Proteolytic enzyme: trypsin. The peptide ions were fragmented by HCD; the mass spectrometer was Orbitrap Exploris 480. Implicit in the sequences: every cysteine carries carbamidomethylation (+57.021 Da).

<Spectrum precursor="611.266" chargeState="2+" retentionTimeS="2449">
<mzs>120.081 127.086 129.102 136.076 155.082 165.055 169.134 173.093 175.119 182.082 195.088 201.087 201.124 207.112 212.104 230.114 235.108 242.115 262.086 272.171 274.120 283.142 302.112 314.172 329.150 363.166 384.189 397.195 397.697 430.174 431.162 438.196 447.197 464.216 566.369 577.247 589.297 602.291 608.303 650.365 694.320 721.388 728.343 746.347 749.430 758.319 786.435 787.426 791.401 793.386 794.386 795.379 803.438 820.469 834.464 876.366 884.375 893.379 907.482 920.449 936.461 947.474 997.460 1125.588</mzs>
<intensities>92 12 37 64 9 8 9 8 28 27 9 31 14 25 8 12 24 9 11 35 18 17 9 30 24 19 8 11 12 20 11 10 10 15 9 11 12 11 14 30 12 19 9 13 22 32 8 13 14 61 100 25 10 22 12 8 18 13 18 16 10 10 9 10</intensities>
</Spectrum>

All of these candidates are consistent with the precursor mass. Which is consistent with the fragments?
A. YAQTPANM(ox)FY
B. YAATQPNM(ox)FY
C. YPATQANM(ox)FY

Answer: A, YAQTPANM(ox)FY. The number of matched b and y ions is 8 for A, 5 for B and 4 for C.

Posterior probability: 98%
Explained peaks: 120.081 is F immonium, 136.076 is Y immonium, 758.319 is y6, 182.082 is y1, 207.112 is a2, 329.150 is y2, 235.108 is b2, 430.174 is int PANM(ox), 363.166 is b3, 283.142 is int PAN, 464.216 is b4, 746.347 is b7, 893.379 is b8, 694.320 is y6-CH4SO, 577.247 is int PANM(ox)F, 728.343 is b7-H2O, 384.189 is int TPAN